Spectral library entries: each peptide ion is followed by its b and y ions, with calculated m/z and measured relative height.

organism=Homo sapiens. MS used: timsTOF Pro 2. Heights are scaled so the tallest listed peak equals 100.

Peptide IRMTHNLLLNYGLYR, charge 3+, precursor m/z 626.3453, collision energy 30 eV
(270.192,35) b2
(320.173,28) b5^2
(377.195,62) b6^2
(433.737,100) b7^2
(490.279,46) b8^2
(502.281,17) b4
(508.288,39) y4
(546.821,44) b9^2
(603.842,26) b10^2
(639.340,34) b5
(671.351,62) y5
(688.378,18) y11^2
(713.885,9) b12^2
(738.902,20) y12^2
(753.382,37) b6
(785.394,65) y6
(804.422,50) y13^2
(866.466,19) b7
(898.478,21) y7
(979.551,10) b8
(1011.562,9) y8
(1124.646,32) y9
(1238.689,33) y10

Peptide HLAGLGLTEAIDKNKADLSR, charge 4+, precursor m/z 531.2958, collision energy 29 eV
(251.150,36) b2
(375.235,25) y3
(379.209,71) b4
(382.227,69) b8^2
(402.222,39) y7^2
(466.270,51) y8^2
(490.262,33) y4
(492.293,34) b5
(523.783,79) y9^2
(549.314,84) b6
(561.299,33) y5
(580.325,39) y10^2
(615.844,100) y11^2
(662.398,42) b7
(680.365,66) y12^2
(689.394,19) y6
(730.889,39) y13^2
(763.446,43) b8
(787.431,20) y14^2
(803.437,28) y7
(874.471,21) b17^2
(931.532,8) y8
(936.513,65) y18^2
(1046.559,30) y9
(1076.610,20) b11
(1159.643,33) y10
(1230.680,21) y11
(1359.723,39) y12

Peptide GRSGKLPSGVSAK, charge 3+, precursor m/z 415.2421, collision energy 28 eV
(214.130,19) b2
(301.162,36) b3
(305.182,85) y3
(358.183,35) b4
(404.250,39) y4
(461.272,52) y5
(486.278,100) b5
(548.304,35) y6
(549.307,15) b12^2
(599.362,8) b6
(645.357,7) y7
(840.469,40) b9

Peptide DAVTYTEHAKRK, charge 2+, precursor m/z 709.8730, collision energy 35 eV
(187.071,34) b2
(286.140,34) b3
(303.214,61) y2
(387.187,94) b4
(502.346,66) y4
(550.251,27) b5
(639.405,100) y5
(768.448,39) y6
(869.495,56) y7
(1032.558,42) y8
(1133.606,48) y9
(1232.675,71) y10